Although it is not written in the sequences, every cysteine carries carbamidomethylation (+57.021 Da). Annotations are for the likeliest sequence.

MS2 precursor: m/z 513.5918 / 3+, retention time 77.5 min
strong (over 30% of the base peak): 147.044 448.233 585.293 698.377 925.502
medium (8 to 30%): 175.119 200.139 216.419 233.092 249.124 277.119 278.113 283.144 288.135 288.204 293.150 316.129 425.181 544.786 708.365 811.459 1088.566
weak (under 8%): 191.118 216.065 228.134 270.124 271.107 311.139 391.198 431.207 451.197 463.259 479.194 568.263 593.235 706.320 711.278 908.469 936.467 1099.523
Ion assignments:
| m/z | ion |
|---|---|
| 175.12 | y1 |
| 200.14 | internal NL-CO |
| 228.13 | internal NL |
| 233.09 | b2 |
| 270.12 | internal S(-18.01)AF-H2O |
| 278.11 | internal YN |
| 283.14 | internal FY-CO |
| 288.14 | internal S(-18.01)AF |
| 288.20 | y2 |
| 293.15 | y4(2+) |
| 311.14 | internal FY |
| 391.20 | internal YNL |
| 425.18 | internal FYN |
| 431.21 | y3-NH3 |
| 448.23 | y3 |
| 451.20 | b4 |
| 463.26 | y7(2+) |
| 544.79 | y8(2+) |
| 568.26 | y4-NH3 |
| 585.29 | y4 |
| 698.38 | y5 |
| 711.28 | b6-NH3 |
| 811.46 | y6 |
| 908.47 | y7-NH3 |
| 925.50 | y7 |
| 936.47 | b8-H2O |
| 1088.57 | y8 |
Likeliest peptide: YS(-18.01)AFYNLLHCLR
Match confidence: strong
Modified residues: dehydration on S2; Chemical formula: C72H103N19O17S; Monoisotopic mass: 1537.7500 Da; Explained intensity: 77%; Cleavages seen: 9 of 11; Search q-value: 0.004; Neutral mass: 1537.754 Da

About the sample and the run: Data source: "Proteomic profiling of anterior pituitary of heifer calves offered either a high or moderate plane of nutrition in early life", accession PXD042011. Sample: Bos taurus. Sample conditions: material: anterior pituitary; treatment: high plane of nutrition; time: 21 weeks of age. Proteins were proteolysed with trypsin. How were the spectra acquired? On Q Exactive HF, using HCD.